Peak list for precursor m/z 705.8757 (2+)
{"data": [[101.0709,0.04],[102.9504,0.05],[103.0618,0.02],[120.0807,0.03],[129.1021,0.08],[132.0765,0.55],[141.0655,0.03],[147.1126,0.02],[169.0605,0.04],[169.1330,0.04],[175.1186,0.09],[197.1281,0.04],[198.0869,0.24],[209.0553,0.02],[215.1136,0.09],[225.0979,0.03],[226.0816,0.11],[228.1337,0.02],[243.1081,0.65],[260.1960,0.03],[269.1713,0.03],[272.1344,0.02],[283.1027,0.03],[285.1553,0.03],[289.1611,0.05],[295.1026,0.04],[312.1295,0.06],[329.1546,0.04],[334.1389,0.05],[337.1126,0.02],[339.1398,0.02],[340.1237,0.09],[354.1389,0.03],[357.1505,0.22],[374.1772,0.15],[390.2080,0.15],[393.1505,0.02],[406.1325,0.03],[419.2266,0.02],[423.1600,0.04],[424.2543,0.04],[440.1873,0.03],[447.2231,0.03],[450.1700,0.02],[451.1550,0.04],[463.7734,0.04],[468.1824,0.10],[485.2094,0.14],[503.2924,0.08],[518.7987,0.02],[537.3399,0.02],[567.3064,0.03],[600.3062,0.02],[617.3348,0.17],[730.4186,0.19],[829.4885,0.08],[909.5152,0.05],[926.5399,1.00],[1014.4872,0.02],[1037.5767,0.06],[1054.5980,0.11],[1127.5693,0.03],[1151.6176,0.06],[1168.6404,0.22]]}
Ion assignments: [(175.12, "y1 +R"), (289.16, "y2 +N"), (390.21, "y3 +T"), (503.29, "y4 +I"), (617.33, "y5 +N"), (730.42, "y6 +L"), (829.49, "y7 +V"), (926.54, "y8 +P"), (463.77, "y8^2"), (1054.60, "y9 +Q"), (1168.64, "y10 +N"), (243.11, "b2 +[Carbamidomethyl]-GQ"), (357.15, "b3 +N"), (485.21, "b4 +Q"), (272.13, "y2-17"), (600.31, "y5-17"), (909.52, "y8-17"), (1037.58, "y9-17"), (518.80, "y9-18^2"), (1151.62, "y10-17"), (225.10, "b2-18"), (226.08, "b2-17"), (339.14, "b3-18"), (340.12, "b3-17"), (468.18, "b4-17"), (215.11, "a2"), (329.15, "a3"), (169.13, "int. PV-28"), (197.13, "int. PV"), (228.13, "int. LN"), (424.25, "int. PVLN"), (537.34, "int. PVLNI"), (101.07, "immonium Q")]
Best candidate: [Carbamidomethyl]-GQNQPVLNITNR
ID confidence: 50%
Measured neutral mass: 1409.737 Da

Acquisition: Conditions of this sample: genotype: wild type; material: liver. The digest was prepared with trypsin. Precursors were fragmented using HCD.